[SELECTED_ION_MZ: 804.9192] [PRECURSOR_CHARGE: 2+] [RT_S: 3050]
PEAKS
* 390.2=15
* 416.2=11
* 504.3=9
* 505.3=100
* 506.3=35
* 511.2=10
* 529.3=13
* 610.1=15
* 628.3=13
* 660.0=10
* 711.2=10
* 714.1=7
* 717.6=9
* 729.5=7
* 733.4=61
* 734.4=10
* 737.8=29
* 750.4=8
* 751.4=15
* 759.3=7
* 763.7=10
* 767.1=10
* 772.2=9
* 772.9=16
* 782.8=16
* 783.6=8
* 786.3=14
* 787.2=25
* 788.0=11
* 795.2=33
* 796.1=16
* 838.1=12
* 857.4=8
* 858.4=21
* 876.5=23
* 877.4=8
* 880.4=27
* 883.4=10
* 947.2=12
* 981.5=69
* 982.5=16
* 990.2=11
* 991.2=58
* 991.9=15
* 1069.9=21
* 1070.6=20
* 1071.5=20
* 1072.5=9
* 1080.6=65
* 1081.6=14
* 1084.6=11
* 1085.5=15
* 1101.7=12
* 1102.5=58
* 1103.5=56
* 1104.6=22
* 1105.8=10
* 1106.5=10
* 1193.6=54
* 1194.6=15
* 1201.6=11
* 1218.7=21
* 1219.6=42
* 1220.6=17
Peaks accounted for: 390.2 y3 +NEK, 733.4 y6 +PFV, 880.4 y7 +M[+15.9949], 981.5 y8 +T, 1080.6 y9 +V, 1193.6 y10 +I, 416.2 b5, 529.3 b6 +I, 628.3 b7 +V, 729.5 b8 +T, 876.5 b9 +M[+15.9949], 1219.6 b12 +PFV, 858.4 b9-H2O, 1102.5 b11-H2O, 1201.6 b12-H2O, 734.4 y6 M+1, 877.4 b9 M+1, 982.5 y8 M+1, 1081.6 y9 M+1, 1194.6 y10 M+1, 1220.6 b12 M+1
Matches:
- TSGGIIVTM[+15.9949]PFVNEK (prob. 0.99)
Calculated mass: 1607.8229 Da | Precursor mass error: +0.6 ppm | Matched intensity: 42% | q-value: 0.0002 | Protein: Electron transfer protein (prdC, Q17ZZ2) | Protein positions: 301-315 | Organism: Clostridioides difficile | Observed mass: 1607.824 Da | Residues whose order the peaks leave open: T1-I5, P10-V12, N13-K15

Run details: Taxonomy: Clostridioides difficile 630. The sample: strain: 630Δerm; material: cells; extract: cytosolic protein fraction; medium: brain heart infusion (BHI) complex medium; time: late exponential phase; internal standard: 15N-labelled cells grown on 15N-CDCM. Protein digestion was performed with trypsin. The spectra come from LTQ Orbitrap Velos, and fragmentation was by CID. Fragment m/z values are accurate only to about 0.5.